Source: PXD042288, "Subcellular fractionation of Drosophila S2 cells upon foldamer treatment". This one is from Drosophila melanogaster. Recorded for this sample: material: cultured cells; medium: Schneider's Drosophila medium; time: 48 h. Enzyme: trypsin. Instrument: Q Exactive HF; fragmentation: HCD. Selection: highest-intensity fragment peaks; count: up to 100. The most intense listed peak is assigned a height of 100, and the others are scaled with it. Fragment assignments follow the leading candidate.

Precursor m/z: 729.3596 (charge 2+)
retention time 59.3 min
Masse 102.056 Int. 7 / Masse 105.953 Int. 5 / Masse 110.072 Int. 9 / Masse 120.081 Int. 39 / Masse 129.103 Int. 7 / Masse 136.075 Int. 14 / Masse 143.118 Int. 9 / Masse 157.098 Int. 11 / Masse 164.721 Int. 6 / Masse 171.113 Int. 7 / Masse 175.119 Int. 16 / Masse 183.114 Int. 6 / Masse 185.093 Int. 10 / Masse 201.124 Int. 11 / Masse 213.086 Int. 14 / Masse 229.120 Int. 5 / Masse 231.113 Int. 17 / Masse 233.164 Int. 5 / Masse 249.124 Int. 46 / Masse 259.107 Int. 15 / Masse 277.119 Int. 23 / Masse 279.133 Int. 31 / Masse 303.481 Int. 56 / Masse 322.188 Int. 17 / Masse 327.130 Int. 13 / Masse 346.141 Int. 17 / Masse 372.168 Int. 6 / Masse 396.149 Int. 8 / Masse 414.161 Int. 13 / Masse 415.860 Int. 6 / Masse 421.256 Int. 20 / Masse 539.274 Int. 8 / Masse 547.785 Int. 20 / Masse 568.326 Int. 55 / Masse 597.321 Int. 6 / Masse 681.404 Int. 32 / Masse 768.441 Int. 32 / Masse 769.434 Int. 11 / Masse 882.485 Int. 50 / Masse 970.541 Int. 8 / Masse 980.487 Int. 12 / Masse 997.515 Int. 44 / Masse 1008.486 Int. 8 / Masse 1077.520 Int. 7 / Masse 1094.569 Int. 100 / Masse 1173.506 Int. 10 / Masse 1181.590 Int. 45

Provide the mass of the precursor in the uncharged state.
1456.705 Da, found by subtracting 1.00728 from the m/z and multiplying the difference by 2.

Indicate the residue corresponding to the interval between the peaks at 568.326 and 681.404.
The residue matching the gap of 113.078 is leucine or isoleucine (L/I), residue mass 113.084.

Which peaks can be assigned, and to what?
175.119,y1 +R
322.188,y2 +F
421.256,y3 +V
568.326,y4 +F
681.404,y5 +I
768.441,y6 +S
882.485,y7 +N
997.515,y8 +D
1094.569,y9 +P
547.785,y9++
1181.590,y10 +S
277.119,b2 +EF
980.487,y8-NH3
539.274,y9-NH3++
259.107,b2-H2O
346.141,b3-H2O
102.056,a1
249.124,a2
157.098,SP-CO internal
183.114,SI-H2O internal
185.093,SP internal
201.124,SI internal
213.086,PD internal
327.130,PDN internal
414.161,SPDN internal
120.081,F immonium

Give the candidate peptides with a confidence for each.
EFSPDNSIFVFR (near certain)

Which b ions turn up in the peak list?
b2.